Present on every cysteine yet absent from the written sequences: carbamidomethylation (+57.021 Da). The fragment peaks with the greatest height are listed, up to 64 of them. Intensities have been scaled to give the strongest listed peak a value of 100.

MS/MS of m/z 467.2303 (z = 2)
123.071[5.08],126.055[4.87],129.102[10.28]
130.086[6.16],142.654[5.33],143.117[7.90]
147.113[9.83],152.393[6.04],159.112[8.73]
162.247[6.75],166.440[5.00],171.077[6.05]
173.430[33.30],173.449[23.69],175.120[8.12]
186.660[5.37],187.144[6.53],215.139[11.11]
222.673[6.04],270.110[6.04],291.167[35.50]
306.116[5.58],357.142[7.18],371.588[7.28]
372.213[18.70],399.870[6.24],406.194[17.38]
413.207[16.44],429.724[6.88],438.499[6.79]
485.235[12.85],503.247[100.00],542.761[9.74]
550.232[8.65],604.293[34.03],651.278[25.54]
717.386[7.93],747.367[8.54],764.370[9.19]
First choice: ESLTPDGSK
Chance of being right: 99%
Mods: none
Elemental formula: C38H64N10O17
Error: +1.0 ppm
Matched intensity: 53%
Backbone bonds with an ion: 6 of 8
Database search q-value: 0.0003
Measured neutral mass: 932.446 Da
Explained peaks:
123.071[5.08] ?,126.055[4.87] ?,129.102[10.28] y(1)-H2O
130.086[6.16] y(1)-NH3,142.654[5.33] ?,143.117[7.90] ?
147.113[9.83] y(1),152.393[6.04] ?,159.112[8.73] ?
162.247[6.75] ?,166.440[5.00] ?,171.077[6.05] ?
173.430[33.30] ?,173.449[23.69] ?,175.120[8.12] ?
186.660[5.37] ?,187.144[6.53] int. LT-CO,215.139[11.11] int. LT
222.673[6.04] ?,270.110[6.04] int. PDG,291.167[35.50] y(3)
306.116[5.58] ?,357.142[7.18] int. PDGS,371.588[7.28] ?
372.213[18.70] ?,399.870[6.24] ?,406.194[17.38] y(4)
413.207[16.44] b(4)-H2O,429.724[6.88] ?,438.499[6.79] ?
485.235[12.85] y(5)-H2O,503.247[100.00] y(5),542.761[9.74] ?
550.232[8.65] ?,604.293[34.03] y(6),651.278[25.54] ?
717.386[7.93] y(7),747.367[8.54] ?,764.370[9.19] ?

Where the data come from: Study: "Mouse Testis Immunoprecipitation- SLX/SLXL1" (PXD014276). Sample organism: Mus musculus. Sample details: material: testis lysate; treatment: SLX/SLXL1 antibody immunoprecipitation. Cleaved with trypsin. Fragmentation was carried out by HCD.